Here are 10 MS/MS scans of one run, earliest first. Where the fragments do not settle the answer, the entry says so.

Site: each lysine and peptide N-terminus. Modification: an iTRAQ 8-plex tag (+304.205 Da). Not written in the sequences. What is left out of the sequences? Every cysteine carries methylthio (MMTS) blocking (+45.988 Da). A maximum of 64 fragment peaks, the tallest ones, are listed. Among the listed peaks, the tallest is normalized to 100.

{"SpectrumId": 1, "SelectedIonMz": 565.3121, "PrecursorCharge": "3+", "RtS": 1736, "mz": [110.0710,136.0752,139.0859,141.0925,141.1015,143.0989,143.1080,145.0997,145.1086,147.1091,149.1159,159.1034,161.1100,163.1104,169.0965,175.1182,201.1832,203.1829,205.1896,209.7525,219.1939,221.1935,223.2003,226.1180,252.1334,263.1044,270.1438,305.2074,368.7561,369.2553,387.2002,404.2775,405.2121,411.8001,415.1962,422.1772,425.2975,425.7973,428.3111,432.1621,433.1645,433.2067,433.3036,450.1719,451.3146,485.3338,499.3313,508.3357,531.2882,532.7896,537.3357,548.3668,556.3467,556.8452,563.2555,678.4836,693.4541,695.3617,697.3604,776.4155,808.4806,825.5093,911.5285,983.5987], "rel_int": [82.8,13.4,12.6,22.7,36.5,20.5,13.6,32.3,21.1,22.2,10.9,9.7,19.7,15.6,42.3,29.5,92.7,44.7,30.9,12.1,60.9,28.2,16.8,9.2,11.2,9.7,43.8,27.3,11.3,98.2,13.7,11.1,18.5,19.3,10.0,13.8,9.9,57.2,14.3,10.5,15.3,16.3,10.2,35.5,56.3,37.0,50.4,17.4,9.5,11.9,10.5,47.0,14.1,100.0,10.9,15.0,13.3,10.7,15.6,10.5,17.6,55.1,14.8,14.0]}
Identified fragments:
* 175.1182 = y1
* 532.7896 = b6(2+)
* 404.2775 = b1
* 415.1962 = y3-17
* 531.2882 = y4
First choice: VFRDNQVVQER
Match confidence: 0.30
Not ruled out: none found

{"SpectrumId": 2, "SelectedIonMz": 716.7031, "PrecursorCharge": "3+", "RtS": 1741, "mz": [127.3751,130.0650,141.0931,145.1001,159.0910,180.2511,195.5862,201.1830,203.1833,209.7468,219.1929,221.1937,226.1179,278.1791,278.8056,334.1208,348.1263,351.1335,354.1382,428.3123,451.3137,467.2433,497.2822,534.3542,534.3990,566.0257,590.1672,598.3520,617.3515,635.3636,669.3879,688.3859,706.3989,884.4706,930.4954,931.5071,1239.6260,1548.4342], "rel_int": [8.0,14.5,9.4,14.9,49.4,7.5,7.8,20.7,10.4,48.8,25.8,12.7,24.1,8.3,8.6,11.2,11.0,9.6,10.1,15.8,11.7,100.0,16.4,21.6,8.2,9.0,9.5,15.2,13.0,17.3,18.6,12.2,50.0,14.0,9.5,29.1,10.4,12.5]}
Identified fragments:
* 706.3989 = b5
* 159.0910 = imm. W
* 931.5071 = b7
* 534.3542 = y2-64
* 669.3879 = y3
* 635.3636 = b4
* 598.3520 = y2
* 884.4706 = y5
* 617.3515 = b4-18
* 688.3859 = b5-18
* 451.3137 = y1
First choice: TAGTAPQWM(+15.99)QSAM(+15.99)K
Match confidence: 0.90
Not ruled out: none found

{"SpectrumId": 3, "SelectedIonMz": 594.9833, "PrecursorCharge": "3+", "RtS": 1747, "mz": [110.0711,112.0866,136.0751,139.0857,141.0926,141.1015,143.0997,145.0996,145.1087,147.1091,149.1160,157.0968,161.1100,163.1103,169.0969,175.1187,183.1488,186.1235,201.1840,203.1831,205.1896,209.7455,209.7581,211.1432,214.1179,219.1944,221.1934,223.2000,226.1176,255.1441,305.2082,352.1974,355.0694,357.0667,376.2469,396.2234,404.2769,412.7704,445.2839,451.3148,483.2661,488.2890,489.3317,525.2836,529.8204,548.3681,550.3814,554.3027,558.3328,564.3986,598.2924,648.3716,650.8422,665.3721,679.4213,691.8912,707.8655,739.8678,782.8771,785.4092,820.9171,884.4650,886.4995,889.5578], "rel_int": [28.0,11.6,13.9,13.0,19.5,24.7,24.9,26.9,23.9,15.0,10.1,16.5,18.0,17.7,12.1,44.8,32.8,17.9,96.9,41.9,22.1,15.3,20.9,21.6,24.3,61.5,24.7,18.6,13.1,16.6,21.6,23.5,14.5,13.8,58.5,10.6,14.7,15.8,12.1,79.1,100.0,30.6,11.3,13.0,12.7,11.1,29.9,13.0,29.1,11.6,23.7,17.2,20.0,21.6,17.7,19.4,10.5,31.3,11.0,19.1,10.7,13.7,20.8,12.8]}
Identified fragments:
* 483.2661 = y5
* 376.2469 = b1
* 175.1187 = y1
* 598.2924 = y6
* 352.1974 = y3-17
* 650.8422 = b6(2+)
* 255.1441 = y2-17
* 112.0866 = imm. R-17
* 489.3317 = b2
* 707.8655 = b8(2+)
First choice: ALCKDDGGPPR
Match confidence: 0.75
Not ruled out: none found

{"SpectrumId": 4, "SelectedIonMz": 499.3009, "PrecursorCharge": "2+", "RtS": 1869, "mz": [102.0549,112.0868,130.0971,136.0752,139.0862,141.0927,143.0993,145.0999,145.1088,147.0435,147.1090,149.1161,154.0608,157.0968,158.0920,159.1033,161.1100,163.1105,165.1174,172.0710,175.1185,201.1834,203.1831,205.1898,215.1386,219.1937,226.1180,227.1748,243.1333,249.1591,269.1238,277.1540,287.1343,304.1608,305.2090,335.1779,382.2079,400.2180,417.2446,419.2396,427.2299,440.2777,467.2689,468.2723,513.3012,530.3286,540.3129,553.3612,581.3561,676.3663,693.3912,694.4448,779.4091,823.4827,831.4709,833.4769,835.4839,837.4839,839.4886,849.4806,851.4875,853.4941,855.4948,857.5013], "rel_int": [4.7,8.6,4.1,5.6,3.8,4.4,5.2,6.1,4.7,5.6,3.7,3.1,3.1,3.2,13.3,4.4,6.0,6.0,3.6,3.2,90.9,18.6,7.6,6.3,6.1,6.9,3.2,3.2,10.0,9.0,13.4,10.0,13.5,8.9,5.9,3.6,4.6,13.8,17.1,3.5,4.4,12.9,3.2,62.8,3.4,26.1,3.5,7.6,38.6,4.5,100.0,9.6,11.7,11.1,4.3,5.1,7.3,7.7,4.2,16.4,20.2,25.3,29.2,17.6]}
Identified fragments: none made
First choice: no confident match

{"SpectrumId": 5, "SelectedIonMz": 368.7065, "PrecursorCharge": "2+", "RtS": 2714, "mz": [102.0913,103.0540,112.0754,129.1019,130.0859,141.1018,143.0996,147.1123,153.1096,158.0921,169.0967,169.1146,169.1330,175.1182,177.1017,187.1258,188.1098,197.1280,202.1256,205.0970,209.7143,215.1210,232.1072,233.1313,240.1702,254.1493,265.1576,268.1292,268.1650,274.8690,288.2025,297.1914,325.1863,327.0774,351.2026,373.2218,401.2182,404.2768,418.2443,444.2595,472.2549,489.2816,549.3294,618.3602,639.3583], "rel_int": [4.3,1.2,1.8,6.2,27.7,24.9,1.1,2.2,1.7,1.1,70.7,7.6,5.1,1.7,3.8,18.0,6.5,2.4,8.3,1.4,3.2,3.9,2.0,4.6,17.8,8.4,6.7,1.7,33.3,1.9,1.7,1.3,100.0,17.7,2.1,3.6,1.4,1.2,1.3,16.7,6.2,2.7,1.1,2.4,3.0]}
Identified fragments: none made
First choice: unassigned

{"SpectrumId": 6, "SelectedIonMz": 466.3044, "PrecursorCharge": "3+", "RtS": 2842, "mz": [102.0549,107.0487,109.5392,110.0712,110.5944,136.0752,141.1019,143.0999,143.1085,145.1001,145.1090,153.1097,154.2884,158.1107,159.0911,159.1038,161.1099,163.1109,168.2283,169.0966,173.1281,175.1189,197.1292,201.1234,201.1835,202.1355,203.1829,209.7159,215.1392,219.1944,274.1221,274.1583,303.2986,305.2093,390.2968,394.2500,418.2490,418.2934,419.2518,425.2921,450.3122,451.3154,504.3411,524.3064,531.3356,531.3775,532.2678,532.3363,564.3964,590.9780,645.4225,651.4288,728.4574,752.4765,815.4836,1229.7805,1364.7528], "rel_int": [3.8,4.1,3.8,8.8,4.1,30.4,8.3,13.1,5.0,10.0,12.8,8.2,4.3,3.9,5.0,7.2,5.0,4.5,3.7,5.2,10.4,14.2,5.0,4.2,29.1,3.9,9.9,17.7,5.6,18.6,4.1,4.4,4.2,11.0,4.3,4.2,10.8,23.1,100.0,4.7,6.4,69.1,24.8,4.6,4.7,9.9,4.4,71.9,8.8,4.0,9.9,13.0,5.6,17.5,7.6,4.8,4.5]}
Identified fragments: none made
First choice: no confident match

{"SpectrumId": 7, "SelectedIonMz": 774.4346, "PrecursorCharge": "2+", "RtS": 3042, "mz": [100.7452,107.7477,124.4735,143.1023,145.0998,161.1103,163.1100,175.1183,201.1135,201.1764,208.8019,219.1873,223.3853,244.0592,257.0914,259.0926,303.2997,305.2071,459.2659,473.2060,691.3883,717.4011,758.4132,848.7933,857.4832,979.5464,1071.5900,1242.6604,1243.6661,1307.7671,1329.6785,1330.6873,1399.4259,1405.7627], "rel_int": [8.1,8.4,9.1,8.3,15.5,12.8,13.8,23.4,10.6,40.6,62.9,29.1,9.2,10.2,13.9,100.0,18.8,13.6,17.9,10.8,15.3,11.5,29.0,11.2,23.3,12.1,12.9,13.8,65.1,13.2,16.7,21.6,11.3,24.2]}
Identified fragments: none made
First choice: not identified

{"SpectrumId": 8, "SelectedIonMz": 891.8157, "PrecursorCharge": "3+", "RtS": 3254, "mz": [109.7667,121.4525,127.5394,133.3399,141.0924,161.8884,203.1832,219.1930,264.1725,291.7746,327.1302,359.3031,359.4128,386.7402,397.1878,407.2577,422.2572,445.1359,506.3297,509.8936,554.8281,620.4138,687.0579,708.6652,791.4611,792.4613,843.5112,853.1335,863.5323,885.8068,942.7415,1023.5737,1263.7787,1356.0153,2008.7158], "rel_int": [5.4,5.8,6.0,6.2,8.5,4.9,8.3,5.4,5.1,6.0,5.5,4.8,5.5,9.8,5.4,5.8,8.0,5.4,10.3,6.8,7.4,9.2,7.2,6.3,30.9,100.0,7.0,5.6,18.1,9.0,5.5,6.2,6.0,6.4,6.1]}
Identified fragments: none made
First choice: unknown

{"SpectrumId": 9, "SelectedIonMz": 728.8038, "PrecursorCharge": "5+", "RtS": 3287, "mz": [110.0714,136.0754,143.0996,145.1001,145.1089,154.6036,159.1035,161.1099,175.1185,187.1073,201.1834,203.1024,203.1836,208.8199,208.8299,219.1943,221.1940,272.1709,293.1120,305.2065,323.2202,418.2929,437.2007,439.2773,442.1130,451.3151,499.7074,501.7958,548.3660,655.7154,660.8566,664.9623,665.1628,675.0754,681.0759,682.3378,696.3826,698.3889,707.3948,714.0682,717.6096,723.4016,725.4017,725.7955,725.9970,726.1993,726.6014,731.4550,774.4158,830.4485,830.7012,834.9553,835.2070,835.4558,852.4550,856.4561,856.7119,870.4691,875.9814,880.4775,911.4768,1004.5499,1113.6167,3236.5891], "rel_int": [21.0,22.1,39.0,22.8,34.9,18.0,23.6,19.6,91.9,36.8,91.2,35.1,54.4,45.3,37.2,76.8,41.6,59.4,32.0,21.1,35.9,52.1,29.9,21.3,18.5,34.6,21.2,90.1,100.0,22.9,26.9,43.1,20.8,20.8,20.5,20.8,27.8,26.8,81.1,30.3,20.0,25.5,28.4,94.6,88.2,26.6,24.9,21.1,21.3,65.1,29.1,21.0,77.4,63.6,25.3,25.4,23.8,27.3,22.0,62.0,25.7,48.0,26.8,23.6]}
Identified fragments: none made
First choice: none found

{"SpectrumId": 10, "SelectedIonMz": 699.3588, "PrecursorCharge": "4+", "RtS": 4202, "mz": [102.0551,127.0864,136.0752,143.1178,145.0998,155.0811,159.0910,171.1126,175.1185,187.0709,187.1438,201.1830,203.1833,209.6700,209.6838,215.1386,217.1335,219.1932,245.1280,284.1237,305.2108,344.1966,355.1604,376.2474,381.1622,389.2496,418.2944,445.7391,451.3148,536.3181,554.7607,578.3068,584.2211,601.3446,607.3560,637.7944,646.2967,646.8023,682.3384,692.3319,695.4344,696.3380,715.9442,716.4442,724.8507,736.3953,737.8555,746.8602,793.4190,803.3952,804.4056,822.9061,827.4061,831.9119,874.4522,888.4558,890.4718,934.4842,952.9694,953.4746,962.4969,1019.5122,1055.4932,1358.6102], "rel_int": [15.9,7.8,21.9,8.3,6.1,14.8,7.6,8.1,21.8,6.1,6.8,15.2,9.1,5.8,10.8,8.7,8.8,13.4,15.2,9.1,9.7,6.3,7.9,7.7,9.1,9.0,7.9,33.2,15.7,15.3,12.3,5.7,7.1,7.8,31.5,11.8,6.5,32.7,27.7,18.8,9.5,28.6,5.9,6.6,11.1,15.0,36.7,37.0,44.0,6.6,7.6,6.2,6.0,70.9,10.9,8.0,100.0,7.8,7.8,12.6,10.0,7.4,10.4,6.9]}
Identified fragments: none made
First choice: not identified

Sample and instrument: The biological source of the sample is Triticum aestivum. Recorded for this sample: strain: near-isogenic line pair qDSI.4B.1-8; material: flag leaf; time: 7 days after anthesis; fraction: 8. Enzyme used for proteolysis: trypsin. Note that the instrument was Q Exactive HF.